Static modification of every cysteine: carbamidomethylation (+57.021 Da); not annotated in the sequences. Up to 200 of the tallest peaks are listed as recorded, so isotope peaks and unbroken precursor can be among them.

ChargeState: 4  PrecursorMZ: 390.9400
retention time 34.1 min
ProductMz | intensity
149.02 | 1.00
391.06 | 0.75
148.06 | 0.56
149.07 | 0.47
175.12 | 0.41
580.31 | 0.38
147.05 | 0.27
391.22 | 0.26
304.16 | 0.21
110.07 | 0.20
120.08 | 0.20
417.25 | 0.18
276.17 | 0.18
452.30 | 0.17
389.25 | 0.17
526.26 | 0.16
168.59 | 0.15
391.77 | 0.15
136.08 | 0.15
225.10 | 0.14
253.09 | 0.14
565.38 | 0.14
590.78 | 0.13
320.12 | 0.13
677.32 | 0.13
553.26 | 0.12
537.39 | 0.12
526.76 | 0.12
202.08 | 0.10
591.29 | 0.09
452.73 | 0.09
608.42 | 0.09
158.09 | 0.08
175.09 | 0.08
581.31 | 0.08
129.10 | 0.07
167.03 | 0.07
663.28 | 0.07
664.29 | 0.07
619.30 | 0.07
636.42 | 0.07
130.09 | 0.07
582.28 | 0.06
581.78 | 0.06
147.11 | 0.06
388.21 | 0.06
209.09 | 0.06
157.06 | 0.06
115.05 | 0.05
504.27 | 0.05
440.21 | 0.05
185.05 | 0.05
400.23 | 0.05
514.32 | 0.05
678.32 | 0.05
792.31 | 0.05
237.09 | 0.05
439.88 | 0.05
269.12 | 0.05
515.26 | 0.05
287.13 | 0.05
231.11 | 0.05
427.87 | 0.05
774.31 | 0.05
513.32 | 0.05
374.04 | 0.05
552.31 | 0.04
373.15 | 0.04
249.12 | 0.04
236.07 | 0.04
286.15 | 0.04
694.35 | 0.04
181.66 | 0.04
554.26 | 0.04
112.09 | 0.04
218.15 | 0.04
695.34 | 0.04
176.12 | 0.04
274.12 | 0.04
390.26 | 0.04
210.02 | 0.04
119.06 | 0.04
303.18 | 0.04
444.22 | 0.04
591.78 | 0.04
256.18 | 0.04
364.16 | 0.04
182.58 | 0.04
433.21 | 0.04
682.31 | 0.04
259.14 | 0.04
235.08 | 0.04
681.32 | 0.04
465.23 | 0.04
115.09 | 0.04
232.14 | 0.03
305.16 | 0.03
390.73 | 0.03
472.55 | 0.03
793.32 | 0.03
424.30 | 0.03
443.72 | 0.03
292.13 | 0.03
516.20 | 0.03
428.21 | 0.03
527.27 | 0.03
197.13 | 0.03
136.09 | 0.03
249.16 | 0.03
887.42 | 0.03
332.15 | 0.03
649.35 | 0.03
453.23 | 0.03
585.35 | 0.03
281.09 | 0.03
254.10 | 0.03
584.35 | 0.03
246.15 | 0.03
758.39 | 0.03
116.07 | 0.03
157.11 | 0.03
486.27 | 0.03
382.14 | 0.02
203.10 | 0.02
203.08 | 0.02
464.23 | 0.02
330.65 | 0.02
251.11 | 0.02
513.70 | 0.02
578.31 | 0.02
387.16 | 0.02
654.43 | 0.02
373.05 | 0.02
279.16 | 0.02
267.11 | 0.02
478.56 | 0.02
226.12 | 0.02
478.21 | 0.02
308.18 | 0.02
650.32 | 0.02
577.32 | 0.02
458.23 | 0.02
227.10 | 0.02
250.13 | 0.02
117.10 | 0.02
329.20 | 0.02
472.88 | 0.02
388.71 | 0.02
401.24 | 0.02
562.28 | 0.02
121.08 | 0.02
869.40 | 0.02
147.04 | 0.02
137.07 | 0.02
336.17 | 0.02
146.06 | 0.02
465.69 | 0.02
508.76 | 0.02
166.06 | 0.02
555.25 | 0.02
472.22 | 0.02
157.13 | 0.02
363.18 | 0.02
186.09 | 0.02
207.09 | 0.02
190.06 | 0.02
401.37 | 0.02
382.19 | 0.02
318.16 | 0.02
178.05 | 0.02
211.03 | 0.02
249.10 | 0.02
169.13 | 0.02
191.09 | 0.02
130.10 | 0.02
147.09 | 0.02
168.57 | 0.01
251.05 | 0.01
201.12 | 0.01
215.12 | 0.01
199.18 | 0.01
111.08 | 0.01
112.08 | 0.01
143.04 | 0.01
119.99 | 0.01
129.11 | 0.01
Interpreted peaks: 110.07 immonium H | 111.08 immonium H M+1 | 112.09 immonium R-NH3 | 120.08 immonium F | 121.08 immonium F M+1 | 157.11 y1-H2O | 158.09 y1-NH3 | 175.12 y1 | 176.12 y1 M+1 | 182.58 b3-NH3++ | 191.09 b3++ | 226.12 b2-H2O | 227.10 b2-NH3 | 259.14 y6+++ | 276.17 y2 | 363.18 b3-H2O | 364.16 b3-NH3 | 382.14 internal DHE | 387.16 internal RDD | 388.21 y6++ | 389.25 y3 | 390.26 y3 M+1 | 439.88 y10+++ | 440.21 y10+++ M+1 | 443.72 y7-H2O++ | 452.73 y7++ | 453.23 y7++ M+1 | 478.21 y11+++ | 486.27 y4-H2O | 504.27 y4 | 526.26 y8++ | 526.76 y8++ M+1 | 527.27 y8++ M+2 | 581.78 y9-H2O++ | 582.28 y9-H2O++ M+1 | 590.78 y9++ | 591.29 y9++ M+1 | 619.30 y5 | 758.39 y6-NH3 | 887.42 y7-NH3
Putative peptide: KDHEFERDDLTR - very high
Molecular formula: C65H101N21O24 | Calculated monoisotopic mass: 1559.7328 Da | Share of listed intensity explained: 23% | Bonds covered: 11 of 11 | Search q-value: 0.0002 | Protein: Protein translocase subunit SecA 1 (secA1, P9WGP5) | Organism: Mycobacterium tuberculosis

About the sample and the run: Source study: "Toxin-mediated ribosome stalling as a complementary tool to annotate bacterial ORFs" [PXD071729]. The sample was obtained from Mycobacterium tuberculosis H37Rv. For digestion, trypsin was used. Spectra from Orbitrap Eclipse.